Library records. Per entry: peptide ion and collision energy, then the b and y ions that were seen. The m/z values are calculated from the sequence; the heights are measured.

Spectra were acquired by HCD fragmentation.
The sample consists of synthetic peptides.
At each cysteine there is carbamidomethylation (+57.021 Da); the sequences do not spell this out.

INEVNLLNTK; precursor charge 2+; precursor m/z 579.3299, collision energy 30
147.113 3 y1
228.134 67 b2
248.160 11 y2
357.177 42 b3
362.203 35 y3
456.245 7 b4
475.287 41 y4
588.372 19 y5
683.372 10 b6
702.414 100 y6
801.483 58 y7
930.525 82 y8
1044.568 63 y9

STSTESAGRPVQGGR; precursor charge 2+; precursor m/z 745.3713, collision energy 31
175.119 21 y1
189.087 16 b2
232.140 3 y2
289.162 13 y3
385.225 3 y7^2
413.736 5 y8^2
417.220 11 y4
449.254 6 y9^2
492.770 87 y10^2
506.209 3 b5
557.292 4 y11^2
607.815 9 y12^2
613.342 100 y6
651.331 5 y13^2
701.855 12 y14^2
877.401 46 b9
984.533 4 y10
1073.522 4 b11
1201.581 4 b12
1315.624 15 b14

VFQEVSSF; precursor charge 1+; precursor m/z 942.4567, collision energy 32
166.086 5 y1
247.144 37 b2
253.118 13 y2
340.150 31 y3
375.203 85 b3
439.219 8 y4
504.245 100 b4
603.314 9 b5

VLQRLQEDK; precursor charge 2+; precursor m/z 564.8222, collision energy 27
147.113 56 y1
213.160 25 b2
262.140 100 y2
341.218 5 b3
369.735 2 b6^2
391.182 18 y3
458.746 25 y7^2
491.769 7 b8^2
497.319 14 b4
515.288 56 y8^2
519.241 8 y4
610.404 16 b5
632.325 11 y5
738.462 36 b6
788.426 17 y6
867.505 100 b7
916.485 46 y7
982.532 82 b8
1029.569 8 y8

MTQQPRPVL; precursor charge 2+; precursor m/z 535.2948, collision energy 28
132.102 3 y1
233.095 14 b2
291.192 2 y5^2
328.223 5 y3
361.154 7 b3
371.687 1 b6^2
419.251 6 y7^2
420.213 2 b7^2
469.775 5 y8^2
484.324 4 y4
489.213 11 b4
581.377 100 y5
709.436 37 y6
742.366 6 b6
837.494 38 y7
938.542 17 y8